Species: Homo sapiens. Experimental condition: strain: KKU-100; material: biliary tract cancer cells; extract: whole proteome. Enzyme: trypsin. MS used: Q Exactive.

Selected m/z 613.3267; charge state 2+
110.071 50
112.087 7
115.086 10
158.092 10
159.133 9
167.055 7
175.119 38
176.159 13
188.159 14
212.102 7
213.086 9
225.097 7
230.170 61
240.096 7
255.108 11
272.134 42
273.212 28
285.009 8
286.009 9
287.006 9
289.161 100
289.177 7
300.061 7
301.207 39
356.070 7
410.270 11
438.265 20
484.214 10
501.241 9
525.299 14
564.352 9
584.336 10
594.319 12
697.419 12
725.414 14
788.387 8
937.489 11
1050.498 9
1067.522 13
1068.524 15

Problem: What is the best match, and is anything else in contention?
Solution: (tmt)-AHSSLPDNR
P(correct): 0.99
Close rivals: n/a

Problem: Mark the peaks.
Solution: 175.119 [y1], 289.161 [y2], 501.241 [y4], 788.387 [y7], 301.207 [b1], 438.265 [b2], 525.299 [b3], 725.414 [b5], 937.489 [b7], 158.092 [y1-NH3], 272.134 [y2-NH3], 484.214 [y4-NH3], 594.319 [b4-H2O], 273.212 [a1], 410.270 [a2], 697.419 [a5], 213.086 [internal PD], 225.097 [internal HS], 110.071 [H immonium], 112.087 [R-NH3 immonium], 230.170 [intact tag]

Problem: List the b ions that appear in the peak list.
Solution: b1, b2, b3, b5 and b7.

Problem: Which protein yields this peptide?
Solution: Protein virilizer homolog (VIRMA, Q69YN4), residues 49 to 57.

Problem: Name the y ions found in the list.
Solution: y1, y2, y4 and y7.

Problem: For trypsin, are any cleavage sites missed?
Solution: The peptide contains none.